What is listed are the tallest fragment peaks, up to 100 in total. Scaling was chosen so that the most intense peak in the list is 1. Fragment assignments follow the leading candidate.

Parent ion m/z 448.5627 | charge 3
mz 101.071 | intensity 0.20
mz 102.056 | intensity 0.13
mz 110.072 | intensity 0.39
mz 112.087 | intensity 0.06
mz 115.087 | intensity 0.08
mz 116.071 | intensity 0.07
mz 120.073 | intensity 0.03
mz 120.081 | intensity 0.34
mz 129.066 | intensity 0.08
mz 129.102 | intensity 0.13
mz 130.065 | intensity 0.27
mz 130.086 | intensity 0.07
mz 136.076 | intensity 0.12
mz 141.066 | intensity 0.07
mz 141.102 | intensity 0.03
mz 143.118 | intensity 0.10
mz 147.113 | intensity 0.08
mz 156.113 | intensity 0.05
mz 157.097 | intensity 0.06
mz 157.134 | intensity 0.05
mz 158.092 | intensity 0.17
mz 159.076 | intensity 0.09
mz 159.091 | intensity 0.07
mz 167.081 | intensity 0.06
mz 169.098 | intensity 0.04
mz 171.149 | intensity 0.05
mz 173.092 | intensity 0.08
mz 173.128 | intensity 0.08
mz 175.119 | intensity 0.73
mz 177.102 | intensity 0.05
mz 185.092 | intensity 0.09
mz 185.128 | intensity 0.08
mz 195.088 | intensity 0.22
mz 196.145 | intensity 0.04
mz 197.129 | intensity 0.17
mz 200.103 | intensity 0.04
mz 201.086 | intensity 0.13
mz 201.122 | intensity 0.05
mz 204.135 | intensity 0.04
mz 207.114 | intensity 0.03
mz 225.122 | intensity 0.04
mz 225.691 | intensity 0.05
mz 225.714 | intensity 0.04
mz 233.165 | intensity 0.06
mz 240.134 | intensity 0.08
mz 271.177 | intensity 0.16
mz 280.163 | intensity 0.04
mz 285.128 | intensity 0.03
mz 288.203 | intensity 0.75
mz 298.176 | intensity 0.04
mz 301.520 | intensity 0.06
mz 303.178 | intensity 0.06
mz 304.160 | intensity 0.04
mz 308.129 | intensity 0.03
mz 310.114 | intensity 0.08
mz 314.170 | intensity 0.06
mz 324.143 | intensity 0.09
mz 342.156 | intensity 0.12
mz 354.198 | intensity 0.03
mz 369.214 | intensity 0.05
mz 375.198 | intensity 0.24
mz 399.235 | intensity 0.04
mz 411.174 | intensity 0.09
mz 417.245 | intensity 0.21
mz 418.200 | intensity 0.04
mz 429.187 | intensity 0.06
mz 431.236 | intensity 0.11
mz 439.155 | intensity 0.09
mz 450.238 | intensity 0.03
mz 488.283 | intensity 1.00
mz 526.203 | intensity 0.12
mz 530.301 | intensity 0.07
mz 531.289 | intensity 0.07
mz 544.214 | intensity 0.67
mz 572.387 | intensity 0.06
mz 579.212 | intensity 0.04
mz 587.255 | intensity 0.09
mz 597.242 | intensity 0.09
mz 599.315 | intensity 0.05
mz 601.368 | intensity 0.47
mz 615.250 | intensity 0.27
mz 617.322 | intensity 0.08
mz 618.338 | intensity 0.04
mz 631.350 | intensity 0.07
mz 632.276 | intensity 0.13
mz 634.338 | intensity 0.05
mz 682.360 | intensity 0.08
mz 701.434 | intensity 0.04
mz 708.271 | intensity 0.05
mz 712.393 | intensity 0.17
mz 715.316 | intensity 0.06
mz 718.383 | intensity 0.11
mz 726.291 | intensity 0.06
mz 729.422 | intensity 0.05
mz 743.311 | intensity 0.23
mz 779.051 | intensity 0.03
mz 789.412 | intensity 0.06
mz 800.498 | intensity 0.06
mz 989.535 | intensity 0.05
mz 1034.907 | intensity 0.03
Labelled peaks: y1 +R (175.119) | y2 +I (288.203) | y3 +E (417.245) | y4 +A (488.283) | y5 +I (601.368) | y6 +Q (729.422) | b2 +HG (195.088) | b3 +F (342.156) | b4 +S (429.187) | b5 +D (544.214) | b6 +A (615.250) | b6++ (308.129) | b7 +Q (743.311) | y1-NH3 (158.092) | y2-NH3 (271.177) | y3-H2O (399.235) | y6-NH3 (712.393) | b3-H2O (324.143) | b4-H2O (411.174) | b5-H2O (526.203) | b6-H2O (597.242) | b7-NH3 (726.291) | a6 (587.255) | a7 (715.316) | int IA-CO (157.134) | int AE-CO (173.092) | int IA (185.128) | int AQ (200.103) | int AE (201.086) | int IAE (314.170) | immonium Q (101.071) | immonium E (102.056) | immonium H (110.072) | immonium R-NH3 (112.087) | immonium F (120.081)
Candidate: HGFSDAQIAEIR [firm]
Mods: none | Chemical formula: C58H90N18O19 | Precursor error: +2.5 ppm | Share of listed intensity explained: 62% | Cleavages seen: 10 of 11 | From protein: Carbamoyl phosphate synthase large chain (carB, A0ABY6I2E7) | Position in protein: 495-506 | Protein's organism: Streptomyces peucetius | Order not fixed by the main ion series: H1-G2

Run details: Derived from Streptomyces peucetius subsp. caesius. Proteins were digested with trypsin. Instrument = Q Exactive HF; fragmentation = HCD.